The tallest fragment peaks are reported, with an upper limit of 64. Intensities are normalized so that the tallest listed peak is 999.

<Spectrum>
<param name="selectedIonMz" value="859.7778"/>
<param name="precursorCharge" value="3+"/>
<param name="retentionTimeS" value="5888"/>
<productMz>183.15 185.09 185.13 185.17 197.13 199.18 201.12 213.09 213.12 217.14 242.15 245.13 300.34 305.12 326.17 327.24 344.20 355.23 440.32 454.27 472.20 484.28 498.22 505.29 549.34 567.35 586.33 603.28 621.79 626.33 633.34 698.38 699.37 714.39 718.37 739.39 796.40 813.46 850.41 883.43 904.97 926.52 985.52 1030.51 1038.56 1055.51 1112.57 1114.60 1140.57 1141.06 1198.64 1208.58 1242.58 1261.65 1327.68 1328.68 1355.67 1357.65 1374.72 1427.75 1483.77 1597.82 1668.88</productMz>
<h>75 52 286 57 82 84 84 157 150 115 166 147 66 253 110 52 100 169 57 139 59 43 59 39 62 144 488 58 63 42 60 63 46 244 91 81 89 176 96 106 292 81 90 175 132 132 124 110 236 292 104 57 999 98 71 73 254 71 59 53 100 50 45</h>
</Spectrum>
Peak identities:
- 633.34: y5
- 796.40: y6 +Y
- 883.43: y7 +S
- 1030.51: y8 +F
- 1242.58: y10 +PD
- 621.79: y10(2+)
- 1355.67: y11 +L
- 1483.77: y12 +K
- 904.97: y15(2+) +PDL
- 1055.51: y18(2+) +EGD
- 1140.57: y20(2+) +GL
- 185.13: b2 +AL
- 355.23: b4 +IG
- 327.24: a4
- 326.17: int(PDL)
- 454.27: int(PDLK)
- 567.35: int(PDLKL)
Top candidate: ALIGLEGDPDLKLPDFSYCILER
Confidence: very high, 99%
Other possibilities: none found
Chemical formula: C117H185N27O36S | Explained intensity: 41% | Backbone bonds with an ion: 12 of 22 | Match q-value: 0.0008 | Protein: General transcription factor 3C polypeptide 1 (Gtf3c1, Q8K284) | Location: 161-183 | Measured neutral mass: 2576.312 Da | Residues the ladder does not order: A1-L2, E6-D8, P9-L11, P14-D15, C19-R23

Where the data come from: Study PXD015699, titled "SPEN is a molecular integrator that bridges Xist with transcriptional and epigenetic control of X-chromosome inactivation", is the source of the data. Sample from Mus musculus. The sample: material: nuclear extract; extract: GFP-trap immunoprecipitate. The protein sample was treated with trypsin for digestion. Precursors were fragmented using HCD; instrument: Q Exactive HF-X.